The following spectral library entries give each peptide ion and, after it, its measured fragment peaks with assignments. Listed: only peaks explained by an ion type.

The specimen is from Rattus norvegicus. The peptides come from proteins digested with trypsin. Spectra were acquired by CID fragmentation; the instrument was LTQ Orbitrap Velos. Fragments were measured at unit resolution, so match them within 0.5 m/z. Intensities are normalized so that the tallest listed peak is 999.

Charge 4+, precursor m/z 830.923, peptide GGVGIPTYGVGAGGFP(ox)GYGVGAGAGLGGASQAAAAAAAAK
(1016.28, 999) y25^2+
(707.75, 488) y18^2+
(384.36, 425) b5
(644.44, 403) y8
(1290.78, 366) b15
(643.49, 355) y16^2+
(771.31, 336) y20^2+
(573.40, 320) y7
(849.67, 292) y22^2+
(930.51, 229) y11
(502.39, 220) y6
(431.41, 219) y5
(1103.80, 215) b26^2+
(715.56, 205) y9
(1291.61, 201) b15 13C
(1132.30, 196) b27^2+
(1058.60, 188) y13
(645.62, 182) y8 13C
(901.49, 170) b10
(959.66, 168) y24^2+
(1115.70, 167) y14
(931.70, 164) y11 13C
(360.43, 136) y4
(890.70, 132) b20^2+
(385.32, 129) b5 13C
(902.55, 123) b10 13C
(574.43, 119) y7 13C
(1059.58, 103) y13 13C
(1029.52, 97) b12
(716.46, 91) y9 13C
Est. probability: 0.85